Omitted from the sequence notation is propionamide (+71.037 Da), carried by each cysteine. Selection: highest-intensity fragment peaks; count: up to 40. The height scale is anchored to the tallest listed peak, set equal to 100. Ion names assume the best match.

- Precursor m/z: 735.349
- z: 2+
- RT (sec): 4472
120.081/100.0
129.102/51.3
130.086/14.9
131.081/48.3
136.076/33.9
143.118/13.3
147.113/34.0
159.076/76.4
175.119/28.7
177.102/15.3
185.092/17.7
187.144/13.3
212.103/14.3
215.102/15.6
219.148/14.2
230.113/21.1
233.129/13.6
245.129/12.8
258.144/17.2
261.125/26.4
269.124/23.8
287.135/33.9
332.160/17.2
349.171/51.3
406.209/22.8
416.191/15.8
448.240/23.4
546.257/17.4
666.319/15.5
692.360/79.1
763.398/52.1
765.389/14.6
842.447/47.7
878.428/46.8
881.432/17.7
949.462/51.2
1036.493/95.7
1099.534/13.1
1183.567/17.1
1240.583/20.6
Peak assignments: Imm-F = 120.081 | y10 = 1036.493 | y6 = 692.360 | b2 = 159.076 | y7 = 763.398 | y3 = 349.171 | y1-H2O = 129.102 | y9 = 949.462 | a2 = 131.081 | y8 = 878.428 | y1 = 147.113 | b4 = 287.135 | b4-H2O = 269.124 | y4 = 448.240 | b3 = 230.113 | y12 = 1240.583 | int. PFVSD = 546.257 | y11 = 1183.567 | b5-H2O = 416.191 | y1-NH3 = 130.086 | b3-H2O = 212.103 | int. PF = 245.129
Sequence: SAAGFSADAPFVSDK
Probability: 0.99
Other possibilities: n/a
Chemical formula: C65H96N16O23 | Calculated mass: 1468.6834 Da | Explained intensity: 72% | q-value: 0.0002 | Residues the ladder does not order: S1-A2, P10-F11, S13-D14

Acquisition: Experimental condition: method: Q Exactive HF. Proteins were subjected to digestion with trypsin. Fragmentation technique: HCD.